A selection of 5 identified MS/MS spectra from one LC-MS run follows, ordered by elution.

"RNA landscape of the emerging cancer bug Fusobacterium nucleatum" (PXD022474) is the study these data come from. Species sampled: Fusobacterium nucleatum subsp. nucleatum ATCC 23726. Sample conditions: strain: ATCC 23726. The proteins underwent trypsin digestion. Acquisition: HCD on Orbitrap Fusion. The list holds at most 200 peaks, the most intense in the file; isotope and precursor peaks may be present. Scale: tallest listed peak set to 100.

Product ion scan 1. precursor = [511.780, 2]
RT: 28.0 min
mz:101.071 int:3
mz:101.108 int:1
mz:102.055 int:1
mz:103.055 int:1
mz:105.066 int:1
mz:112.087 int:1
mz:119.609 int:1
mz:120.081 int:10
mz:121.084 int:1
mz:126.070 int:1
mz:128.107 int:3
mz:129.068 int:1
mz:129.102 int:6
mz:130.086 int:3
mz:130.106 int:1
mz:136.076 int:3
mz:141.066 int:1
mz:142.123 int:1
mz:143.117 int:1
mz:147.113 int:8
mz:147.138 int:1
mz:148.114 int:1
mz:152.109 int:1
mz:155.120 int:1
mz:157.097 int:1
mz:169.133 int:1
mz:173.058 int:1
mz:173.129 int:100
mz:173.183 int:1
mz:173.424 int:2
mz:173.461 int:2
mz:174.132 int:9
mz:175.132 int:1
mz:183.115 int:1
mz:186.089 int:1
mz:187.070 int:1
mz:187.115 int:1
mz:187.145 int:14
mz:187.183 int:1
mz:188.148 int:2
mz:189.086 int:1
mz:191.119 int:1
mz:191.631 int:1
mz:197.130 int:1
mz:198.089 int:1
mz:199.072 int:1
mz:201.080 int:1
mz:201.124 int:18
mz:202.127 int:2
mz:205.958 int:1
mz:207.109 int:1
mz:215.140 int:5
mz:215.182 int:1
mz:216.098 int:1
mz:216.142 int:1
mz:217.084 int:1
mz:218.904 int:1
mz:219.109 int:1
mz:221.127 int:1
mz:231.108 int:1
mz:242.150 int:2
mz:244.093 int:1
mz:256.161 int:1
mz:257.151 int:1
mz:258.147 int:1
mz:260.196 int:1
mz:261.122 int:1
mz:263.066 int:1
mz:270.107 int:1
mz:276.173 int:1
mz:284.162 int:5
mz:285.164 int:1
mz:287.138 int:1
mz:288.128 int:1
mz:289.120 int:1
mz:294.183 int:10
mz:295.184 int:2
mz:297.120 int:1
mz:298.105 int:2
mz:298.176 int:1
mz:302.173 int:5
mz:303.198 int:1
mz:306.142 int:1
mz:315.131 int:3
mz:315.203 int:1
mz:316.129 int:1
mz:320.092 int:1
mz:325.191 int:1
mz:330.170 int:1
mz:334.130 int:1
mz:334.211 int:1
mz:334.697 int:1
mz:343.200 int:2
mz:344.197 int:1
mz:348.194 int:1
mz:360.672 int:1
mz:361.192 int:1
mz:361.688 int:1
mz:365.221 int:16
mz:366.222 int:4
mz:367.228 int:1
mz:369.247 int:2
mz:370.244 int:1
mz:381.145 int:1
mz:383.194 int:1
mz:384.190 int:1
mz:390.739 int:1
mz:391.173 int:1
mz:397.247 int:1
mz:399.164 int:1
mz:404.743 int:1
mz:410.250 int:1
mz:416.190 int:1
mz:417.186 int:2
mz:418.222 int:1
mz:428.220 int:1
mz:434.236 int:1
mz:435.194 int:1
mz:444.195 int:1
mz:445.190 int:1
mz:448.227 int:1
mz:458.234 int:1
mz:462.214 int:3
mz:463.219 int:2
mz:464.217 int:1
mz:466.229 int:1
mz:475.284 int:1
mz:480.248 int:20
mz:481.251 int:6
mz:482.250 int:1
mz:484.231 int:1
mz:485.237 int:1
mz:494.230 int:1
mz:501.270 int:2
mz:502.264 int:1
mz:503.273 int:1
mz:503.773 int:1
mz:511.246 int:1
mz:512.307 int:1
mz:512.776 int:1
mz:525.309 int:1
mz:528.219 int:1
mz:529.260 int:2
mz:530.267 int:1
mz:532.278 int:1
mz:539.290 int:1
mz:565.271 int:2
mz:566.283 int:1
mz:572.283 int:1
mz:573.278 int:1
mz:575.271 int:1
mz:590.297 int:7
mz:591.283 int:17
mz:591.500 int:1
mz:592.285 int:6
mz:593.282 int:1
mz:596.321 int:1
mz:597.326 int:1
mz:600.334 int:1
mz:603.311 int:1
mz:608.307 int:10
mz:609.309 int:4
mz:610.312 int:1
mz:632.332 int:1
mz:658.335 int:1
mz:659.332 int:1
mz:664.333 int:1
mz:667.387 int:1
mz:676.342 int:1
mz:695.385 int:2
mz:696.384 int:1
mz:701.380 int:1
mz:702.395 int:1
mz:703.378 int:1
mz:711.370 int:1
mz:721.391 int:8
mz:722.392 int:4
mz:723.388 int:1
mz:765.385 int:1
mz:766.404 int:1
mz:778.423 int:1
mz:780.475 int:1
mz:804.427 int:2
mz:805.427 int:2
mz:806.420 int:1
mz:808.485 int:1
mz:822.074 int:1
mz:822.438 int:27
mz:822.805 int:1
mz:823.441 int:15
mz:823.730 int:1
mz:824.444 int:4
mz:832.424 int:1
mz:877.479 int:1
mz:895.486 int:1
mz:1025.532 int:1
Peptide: SITLQN[+0.9840]AFK 0.99
Calculated monoisotopic mass: 1021.5444 Da; Protein: Cell division protein FtsZ (ftsZ, D5RBA6); Organism: Fusobacterium nucleatum
Annotation:
Q immonium: 101.071
K immonium: 101.108
F immonium: 120.081
F immonium 13C: 121.084
y1-18: 129.102
y1-17: 130.086
y1-18 13C: 130.106
y1: 147.113
y1 13C: 148.114
a2: 173.129
b2-18: 183.115
int N[+0.9840]A: 187.070
int IT-28: 187.145
int IT-28 13C: 188.148
int IT-18: 197.130
b2: 201.124
b2 13C: 202.127
int IT: 215.140
int QN[+0.9840]-28: 216.098
int IT 13C: 216.142
int LQ: 242.150
int QN[+0.9840]: 244.093
y2-18: 276.173
b3-18: 284.162
b3-18 13C: 285.164
y2: 294.183
y2 13C: 295.184
b3: 302.173
int QN[+0.9840]A: 315.131
int TLQ-18: 325.191
int TLQ: 343.200
y3-17: 348.194
y3: 365.221
y3 13C: 366.222
y3 13C2: 367.228
b4-18: 397.247
y4: 480.248
y4 13C: 481.251
y4 13C2: 482.250
b5-18: 525.309
y5-17: 591.283
y5-17 13C: 592.285
y5: 608.307
y5 13C: 609.309
y5 13C2: 610.312
b7-18: 711.370
y6: 721.391
y6 13C: 722.392
y7-18: 804.427
y7-18 13C: 805.427
y7: 822.438
y7 13C: 823.441
y7 13C2: 824.444

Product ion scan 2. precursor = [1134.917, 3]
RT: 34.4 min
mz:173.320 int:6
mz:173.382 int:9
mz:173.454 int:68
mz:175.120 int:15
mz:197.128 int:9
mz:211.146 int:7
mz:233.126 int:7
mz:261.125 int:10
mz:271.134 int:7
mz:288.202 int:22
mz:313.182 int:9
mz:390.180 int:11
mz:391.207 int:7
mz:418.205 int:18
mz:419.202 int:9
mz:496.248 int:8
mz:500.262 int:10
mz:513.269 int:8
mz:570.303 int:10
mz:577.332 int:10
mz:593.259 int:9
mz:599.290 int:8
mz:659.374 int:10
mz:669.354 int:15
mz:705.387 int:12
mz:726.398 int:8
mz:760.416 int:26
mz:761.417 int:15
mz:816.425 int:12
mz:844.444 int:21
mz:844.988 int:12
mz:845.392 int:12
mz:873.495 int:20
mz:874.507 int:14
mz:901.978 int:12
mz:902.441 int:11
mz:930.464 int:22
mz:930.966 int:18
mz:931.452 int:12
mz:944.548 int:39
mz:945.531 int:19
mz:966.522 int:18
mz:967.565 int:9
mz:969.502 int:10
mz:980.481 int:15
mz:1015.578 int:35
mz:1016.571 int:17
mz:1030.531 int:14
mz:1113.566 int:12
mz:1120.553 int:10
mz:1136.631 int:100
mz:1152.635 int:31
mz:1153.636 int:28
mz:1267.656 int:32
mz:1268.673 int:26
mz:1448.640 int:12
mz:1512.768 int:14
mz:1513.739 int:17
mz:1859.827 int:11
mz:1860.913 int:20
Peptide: AALGAEGVGKDITM[+15.9949]IVGN[+0.9840]GYTVDHAAITLEELR as its M+1 isotope 0.90
Calculated monoisotopic mass: 3400.7184 Da; Protein: L-erythro-3,5-diaminohexanoate dehydrogenase (kdd, Q8RHX3); Organism: Fusobacterium nucleatum
Annotation:
y1: 175.120
y2: 288.202
b4: 313.182
b6: 513.269
y5: 659.374
b8: 669.354
y6: 760.416
y6 13C: 761.417
y15(2+): 844.444
y7: 873.495
y17(2+): 930.464
y17(2+) 13C: 930.966
y8: 944.548
b11: 969.502
y9: 1015.578
y10: 1152.635
y10 13C: 1153.636
y11: 1267.656

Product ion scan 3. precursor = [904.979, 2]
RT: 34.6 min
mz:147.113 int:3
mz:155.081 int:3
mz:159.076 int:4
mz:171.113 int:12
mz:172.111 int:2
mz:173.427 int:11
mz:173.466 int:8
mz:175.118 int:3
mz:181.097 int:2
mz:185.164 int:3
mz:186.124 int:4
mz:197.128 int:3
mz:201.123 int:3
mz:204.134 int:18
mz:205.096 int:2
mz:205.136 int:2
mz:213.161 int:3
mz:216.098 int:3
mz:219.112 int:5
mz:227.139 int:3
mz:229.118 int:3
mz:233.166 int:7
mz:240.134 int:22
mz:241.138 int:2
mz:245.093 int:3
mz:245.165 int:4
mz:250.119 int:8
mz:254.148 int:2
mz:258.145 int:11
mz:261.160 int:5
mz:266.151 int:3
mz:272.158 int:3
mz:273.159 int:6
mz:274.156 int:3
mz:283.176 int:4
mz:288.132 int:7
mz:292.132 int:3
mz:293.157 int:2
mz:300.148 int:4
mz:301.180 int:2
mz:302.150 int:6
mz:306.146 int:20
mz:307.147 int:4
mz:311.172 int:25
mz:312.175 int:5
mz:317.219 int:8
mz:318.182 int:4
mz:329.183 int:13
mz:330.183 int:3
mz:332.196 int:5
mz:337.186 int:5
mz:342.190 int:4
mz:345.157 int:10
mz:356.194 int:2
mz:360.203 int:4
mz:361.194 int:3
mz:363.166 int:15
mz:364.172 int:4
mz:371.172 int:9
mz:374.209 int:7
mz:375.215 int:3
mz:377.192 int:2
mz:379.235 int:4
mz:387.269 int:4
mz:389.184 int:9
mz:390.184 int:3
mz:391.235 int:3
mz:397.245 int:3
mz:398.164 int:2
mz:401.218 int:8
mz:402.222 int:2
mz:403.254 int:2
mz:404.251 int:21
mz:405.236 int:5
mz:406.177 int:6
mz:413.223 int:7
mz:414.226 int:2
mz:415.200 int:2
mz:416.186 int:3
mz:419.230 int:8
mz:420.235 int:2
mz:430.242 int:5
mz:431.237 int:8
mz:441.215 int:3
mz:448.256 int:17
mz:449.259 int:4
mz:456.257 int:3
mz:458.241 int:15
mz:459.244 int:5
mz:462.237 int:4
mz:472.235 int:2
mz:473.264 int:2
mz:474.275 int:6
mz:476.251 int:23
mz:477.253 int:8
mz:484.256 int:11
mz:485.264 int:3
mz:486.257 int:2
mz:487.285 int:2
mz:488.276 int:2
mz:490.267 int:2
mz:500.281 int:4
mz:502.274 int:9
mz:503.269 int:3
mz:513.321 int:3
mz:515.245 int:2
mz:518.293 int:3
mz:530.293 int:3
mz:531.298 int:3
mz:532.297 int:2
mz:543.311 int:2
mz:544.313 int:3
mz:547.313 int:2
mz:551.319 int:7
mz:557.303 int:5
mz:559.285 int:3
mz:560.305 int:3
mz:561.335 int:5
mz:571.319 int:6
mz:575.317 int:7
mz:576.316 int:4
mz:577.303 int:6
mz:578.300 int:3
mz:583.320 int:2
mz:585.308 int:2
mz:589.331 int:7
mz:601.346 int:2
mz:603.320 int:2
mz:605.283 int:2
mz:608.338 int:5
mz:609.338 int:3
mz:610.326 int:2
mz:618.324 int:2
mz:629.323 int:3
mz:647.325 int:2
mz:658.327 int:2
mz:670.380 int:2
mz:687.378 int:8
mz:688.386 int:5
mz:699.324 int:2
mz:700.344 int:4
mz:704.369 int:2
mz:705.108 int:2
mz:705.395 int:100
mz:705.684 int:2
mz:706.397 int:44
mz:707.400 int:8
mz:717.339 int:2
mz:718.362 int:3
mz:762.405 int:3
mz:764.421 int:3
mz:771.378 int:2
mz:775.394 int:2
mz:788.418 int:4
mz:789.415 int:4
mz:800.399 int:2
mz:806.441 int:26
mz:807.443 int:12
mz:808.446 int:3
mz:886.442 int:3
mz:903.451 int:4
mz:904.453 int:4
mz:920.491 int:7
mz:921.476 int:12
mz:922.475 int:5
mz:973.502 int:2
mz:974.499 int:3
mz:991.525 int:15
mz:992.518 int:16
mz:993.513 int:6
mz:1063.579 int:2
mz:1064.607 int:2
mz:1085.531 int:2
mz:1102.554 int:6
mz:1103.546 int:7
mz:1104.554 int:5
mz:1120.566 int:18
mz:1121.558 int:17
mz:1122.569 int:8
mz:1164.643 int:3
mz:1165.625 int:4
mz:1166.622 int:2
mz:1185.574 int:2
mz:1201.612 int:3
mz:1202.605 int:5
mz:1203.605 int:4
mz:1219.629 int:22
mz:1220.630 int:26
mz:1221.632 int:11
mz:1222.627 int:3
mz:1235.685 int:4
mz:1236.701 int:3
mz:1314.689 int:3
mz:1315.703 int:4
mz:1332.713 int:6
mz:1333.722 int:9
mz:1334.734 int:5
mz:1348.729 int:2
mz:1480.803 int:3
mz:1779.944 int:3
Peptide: GISAFIVEANTPGFSIGK as its M+1 isotope 0.90
Calculated monoisotopic mass: 1806.9516 Da; Protein: Acyl-CoA dehydrogenase, C-terminal domain protein (bcd2, D5RDU9); Organism: Fusobacterium nucleatum
Annotation:
y1: 147.113
int PG: 155.081
int SA: 159.076
b2: 171.113
int IV-28: 185.164
y2-18: 186.124
int IS: 201.123
y2: 204.134
int GF: 205.096
y2 13C: 205.136
int IV: 213.161
int NT: 216.098
int AF: 219.112
int VE: 229.118
int FI-28: 233.166
b3-18: 240.134
b3-18 13C: 241.138
b3: 258.145
int FI: 261.160
int SAF-18: 288.132
int GFS: 292.132
int PGF: 302.150
int SAF: 306.146
int SAF 13C: 307.147
b4-18: 311.172
b4-18 13C: 312.175
y3: 317.219
b4: 329.183
b4 13C: 330.183
int AFI: 332.196
int PGFS: 389.184
int PGFS 13C: 390.184
y4: 404.251
int ISAF: 419.230
int ISAF 13C: 420.235
a5: 448.256
a5 13C: 449.259
b5-18: 458.241
b5-18 13C: 459.244
b5: 476.251
b5 13C: 477.253
y5: 551.319
int PGFSIG: 559.285
b6-18: 571.319
b6: 589.331
y6: 608.338
y6 13C: 609.338
y12(2+): 610.326
y7-18: 687.378
y7-18 13C: 688.386
y7: 705.395
y7 13C: 706.397
y7 13C2: 707.400
y8: 806.441
y8 13C: 807.443
y8 13C2: 808.446
y9: 920.491
y10-18: 973.502
y10-17: 974.499
y10: 991.525
y11-18: 1102.554
y11-17: 1103.546
y11-17 13C: 1104.554
y11: 1120.566
y12-18: 1201.612
y12-17: 1202.605
y12-17 13C: 1203.605
y12: 1219.629
y12 13C: 1220.630
y12 13C2: 1221.632
y12 13C3: 1222.627
y13-17: 1315.703
y13: 1332.713
y13 13C: 1333.722
y13 13C2: 1334.734

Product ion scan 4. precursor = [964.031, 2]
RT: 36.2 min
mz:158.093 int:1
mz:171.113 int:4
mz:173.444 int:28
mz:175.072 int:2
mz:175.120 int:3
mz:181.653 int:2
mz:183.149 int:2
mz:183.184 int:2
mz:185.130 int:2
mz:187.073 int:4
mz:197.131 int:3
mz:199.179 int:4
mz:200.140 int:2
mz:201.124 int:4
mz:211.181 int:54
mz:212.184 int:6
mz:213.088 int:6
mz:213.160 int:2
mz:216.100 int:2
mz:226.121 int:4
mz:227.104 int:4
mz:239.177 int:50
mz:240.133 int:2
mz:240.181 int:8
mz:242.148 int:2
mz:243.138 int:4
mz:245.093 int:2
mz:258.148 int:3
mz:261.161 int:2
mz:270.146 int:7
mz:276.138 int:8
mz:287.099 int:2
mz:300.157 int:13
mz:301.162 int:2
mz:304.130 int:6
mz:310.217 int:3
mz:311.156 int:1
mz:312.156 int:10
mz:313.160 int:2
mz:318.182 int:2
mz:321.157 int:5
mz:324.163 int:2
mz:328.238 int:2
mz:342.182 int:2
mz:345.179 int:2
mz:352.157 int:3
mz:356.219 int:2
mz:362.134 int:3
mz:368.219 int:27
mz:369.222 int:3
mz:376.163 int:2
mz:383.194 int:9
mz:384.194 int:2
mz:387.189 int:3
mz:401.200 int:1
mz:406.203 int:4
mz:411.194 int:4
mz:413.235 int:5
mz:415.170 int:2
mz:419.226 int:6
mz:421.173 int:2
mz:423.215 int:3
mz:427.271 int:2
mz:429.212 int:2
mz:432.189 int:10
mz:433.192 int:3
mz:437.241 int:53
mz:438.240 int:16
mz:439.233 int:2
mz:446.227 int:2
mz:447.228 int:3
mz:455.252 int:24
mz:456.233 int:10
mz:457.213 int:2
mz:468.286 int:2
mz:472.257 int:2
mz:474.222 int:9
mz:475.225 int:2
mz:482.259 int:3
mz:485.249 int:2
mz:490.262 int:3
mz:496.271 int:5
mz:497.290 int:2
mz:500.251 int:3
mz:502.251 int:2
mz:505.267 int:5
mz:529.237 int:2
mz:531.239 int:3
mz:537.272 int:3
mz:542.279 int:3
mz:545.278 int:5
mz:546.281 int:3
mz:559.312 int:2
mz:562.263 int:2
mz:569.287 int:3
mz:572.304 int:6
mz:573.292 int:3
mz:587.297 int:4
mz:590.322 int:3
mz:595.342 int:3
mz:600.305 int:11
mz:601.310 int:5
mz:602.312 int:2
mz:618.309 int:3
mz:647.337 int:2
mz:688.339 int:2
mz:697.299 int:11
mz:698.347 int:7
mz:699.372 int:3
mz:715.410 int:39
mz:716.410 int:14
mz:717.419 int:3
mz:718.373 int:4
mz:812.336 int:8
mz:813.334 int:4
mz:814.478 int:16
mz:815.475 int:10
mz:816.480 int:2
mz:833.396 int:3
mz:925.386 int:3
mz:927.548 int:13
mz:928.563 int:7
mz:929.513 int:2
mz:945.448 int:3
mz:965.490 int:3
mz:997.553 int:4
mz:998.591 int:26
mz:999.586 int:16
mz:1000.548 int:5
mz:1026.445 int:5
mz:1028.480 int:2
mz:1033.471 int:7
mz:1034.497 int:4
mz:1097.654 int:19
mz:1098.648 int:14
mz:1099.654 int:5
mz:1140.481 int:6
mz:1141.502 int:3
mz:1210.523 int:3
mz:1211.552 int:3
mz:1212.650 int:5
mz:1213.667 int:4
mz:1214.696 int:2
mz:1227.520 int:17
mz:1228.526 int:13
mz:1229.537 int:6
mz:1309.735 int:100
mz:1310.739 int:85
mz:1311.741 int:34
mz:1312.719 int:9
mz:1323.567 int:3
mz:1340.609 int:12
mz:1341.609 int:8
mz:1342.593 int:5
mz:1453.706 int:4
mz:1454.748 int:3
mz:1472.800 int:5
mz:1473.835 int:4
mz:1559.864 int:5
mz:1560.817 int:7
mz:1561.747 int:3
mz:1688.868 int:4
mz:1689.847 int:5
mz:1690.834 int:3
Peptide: [+26.0157]-LVESYPDVAIVPIVSSGR 0.90
Calculated monoisotopic mass: 1926.0462 Da; Protein: Oxidoreductase, 2-nitropropane dioxygenase family protein (HMPREF0397_0307, D5RAS2); Organism: Fusobacterium nucleatum
Annotation:
y1-17: 158.093
int VA: 171.113
int SS: 175.072
y1: 175.120
a2: 211.181
a2 13C: 212.184
int PD: 213.088
int IV: 213.160
b2: 239.177
b2 13C: 240.181
y3-18: 301.162
int PDV: 312.156
int PDV 13C: 313.160
b3: 368.219
b3 13C: 369.222
int PDVA: 383.194
int PDVA 13C: 384.194
y4: 406.203
b4-18: 437.241
b4: 455.252
y5: 505.267
int PDVAIV: 595.342
b5-18: 600.305
b5-18 13C: 601.310
b5-18 13C2: 602.312
b5: 618.309
y7: 715.410
y7 13C: 716.410
y7 13C2: 717.419
y8: 814.478
y8 13C: 815.475
y8 13C2: 816.480
y9: 927.548
y10: 998.591
y10 13C: 999.586
y11: 1097.654
b11: 1212.650
y13: 1309.735
y13 13C: 1310.739
y13 13C2: 1311.741
y14: 1472.800
y15: 1559.864
y16: 1688.868

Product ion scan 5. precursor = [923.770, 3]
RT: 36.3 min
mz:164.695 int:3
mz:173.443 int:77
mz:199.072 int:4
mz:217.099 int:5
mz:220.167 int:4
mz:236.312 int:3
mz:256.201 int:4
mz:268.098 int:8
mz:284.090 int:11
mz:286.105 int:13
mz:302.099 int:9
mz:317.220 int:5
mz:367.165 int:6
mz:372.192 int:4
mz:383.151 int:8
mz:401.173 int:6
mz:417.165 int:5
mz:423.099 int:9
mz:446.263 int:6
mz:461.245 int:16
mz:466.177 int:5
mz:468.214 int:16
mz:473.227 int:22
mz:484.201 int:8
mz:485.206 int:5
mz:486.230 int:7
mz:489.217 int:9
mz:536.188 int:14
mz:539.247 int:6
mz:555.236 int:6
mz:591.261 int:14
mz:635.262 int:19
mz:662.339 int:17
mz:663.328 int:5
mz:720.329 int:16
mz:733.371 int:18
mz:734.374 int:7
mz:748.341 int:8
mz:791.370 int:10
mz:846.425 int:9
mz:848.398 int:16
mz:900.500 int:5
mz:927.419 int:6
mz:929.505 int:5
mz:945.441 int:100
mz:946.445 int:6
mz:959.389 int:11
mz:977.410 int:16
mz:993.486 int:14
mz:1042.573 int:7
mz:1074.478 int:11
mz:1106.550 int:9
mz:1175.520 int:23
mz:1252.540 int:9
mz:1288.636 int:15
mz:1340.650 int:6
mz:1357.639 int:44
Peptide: M[+15.9949]C[+57.0215]DLVLAGGLGAFC[+57.0215]LTEPGAGSDASAGR 0.90
Calculated monoisotopic mass: 2768.2568 Da; Protein: Acyl-CoA dehydrogenase (CJ209_05915, A0A133PE65); Organism: Fusobacterium nucleatum
Annotation:
y4-18: 372.192
b3: 423.099
y5: 461.245
y11(2+): 473.227
b4: 536.188
b5: 635.262
y8: 720.329
b6: 748.341
y9: 791.370
y10: 848.398
y11-18: 927.419
y11: 945.441
y11 13C: 946.445
y12: 1074.478
y13: 1175.520
y14: 1288.636